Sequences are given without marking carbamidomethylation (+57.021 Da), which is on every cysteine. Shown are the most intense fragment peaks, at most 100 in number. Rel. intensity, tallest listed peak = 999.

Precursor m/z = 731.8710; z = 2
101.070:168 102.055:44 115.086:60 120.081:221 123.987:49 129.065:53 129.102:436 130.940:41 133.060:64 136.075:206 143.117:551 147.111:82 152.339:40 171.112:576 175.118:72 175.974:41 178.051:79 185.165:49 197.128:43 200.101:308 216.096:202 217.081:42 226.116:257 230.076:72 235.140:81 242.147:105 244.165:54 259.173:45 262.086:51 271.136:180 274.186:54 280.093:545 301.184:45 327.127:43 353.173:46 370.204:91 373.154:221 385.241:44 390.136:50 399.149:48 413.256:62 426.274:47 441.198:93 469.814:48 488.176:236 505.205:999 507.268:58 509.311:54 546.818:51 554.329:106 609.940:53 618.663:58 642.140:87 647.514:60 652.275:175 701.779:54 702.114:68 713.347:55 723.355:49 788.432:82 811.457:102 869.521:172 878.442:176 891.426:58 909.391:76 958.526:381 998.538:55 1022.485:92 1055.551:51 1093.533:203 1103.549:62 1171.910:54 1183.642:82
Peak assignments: 133.060 = y1 | 280.093 = y2 | 505.205 = y4 | 652.275 = y5 | 909.391 = y7 | 1022.485 = y8 | 1093.533 = y9 | 171.112 = b2 | 242.147 = b3 | 370.204 = b4 | 554.329 = b6 | 811.457 = b8 | 958.526 = b9 | 1183.642 = b11 | 216.096 = y2-CH4SO | 262.086 = y2-H2O | 488.176 = y4-NH3 | 353.173 = b4-NH3 | 143.117 = a2 | 723.355 = prec-NH3++ | 200.101 = int. AQ | 226.116 = int. PQ | 271.136 = int. AQA | 373.154 = int. PQM(ox) | 101.070 = immonium Q | 102.055 = immonium E | 120.081 = immonium F
Proposed peptide: AVAQALKEFPQM(ox)N [0.99]
Elemental formula: C64H103N17O20S
Error: -0.8 ppm
Bond coverage: 9 of 12
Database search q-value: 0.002
Organism: Bacillus subtilis
Measured neutral mass: 1461.727 Da
Order not fixed by the main ion series: A1-V2, K7-E8, P10-Q11

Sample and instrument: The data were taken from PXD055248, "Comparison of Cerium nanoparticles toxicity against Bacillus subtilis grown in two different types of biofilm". Sample origin: Bacillus subtilis. Experimental condition: strain: NCIB3610. Digested with trypsin. Instrument: Q Exactive.